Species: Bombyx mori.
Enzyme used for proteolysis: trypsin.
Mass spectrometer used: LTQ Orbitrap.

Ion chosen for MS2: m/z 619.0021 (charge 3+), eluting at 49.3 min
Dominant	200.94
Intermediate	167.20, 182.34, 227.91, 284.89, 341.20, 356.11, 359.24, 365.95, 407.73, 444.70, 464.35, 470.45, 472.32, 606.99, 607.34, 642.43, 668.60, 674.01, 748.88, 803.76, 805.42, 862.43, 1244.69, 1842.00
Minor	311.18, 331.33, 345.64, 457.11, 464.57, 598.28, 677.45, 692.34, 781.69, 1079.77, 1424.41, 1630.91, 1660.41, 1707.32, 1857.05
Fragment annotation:
ion	m/z
y3	359.24
y4	472.32
y6	642.43
b9	862.43
Peptide call: VGLTN[Deamidated]YAAAYSTGLLLAR
Estimated confidence: low, 50%
Observed mass: 1853.984 Da